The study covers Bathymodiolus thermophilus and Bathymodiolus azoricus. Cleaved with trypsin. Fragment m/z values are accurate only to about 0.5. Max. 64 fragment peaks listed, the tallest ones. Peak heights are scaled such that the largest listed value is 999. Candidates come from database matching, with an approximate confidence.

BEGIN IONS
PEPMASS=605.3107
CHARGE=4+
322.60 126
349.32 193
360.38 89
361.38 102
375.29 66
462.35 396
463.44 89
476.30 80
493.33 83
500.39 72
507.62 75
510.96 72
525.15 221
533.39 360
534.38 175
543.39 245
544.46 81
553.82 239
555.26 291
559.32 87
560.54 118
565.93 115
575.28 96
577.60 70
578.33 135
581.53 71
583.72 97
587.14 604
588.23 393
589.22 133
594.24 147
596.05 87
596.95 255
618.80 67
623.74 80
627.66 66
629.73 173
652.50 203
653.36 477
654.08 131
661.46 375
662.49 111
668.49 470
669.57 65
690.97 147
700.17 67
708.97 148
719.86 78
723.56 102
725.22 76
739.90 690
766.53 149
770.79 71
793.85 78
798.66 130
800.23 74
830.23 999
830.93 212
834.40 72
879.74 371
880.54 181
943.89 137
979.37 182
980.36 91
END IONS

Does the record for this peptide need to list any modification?
No.

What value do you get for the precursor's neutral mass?
A neutral mass of 2417.214 Da follows from (m/z − 1.00728) × 4.

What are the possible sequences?
DGILHHLTNWDIDQVQAISSR [99%]

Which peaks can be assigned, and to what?
830.23 = b14(2+), 653.36 = b17(3+), 462.35 = y4, 661.46 = y6, 879.74 = b15(2+), 533.39 = y5, 349.32 = y3, 979.37 = b17(2+), 594.24 = b10(2+), 690.97 = b18(3+), 943.89 = b16(2+), 662.49 = y6 isotope, 463.44 = y4 isotope

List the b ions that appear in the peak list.
b10, b14, b15, b16, b17 and b18.

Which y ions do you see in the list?
y3, y4, y5 and y6.

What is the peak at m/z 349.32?
The peak at m/z 349.32 comes from y3, that is, the last 3 residues (SSR), charge 1+.

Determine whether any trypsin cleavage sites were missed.
No site was missed.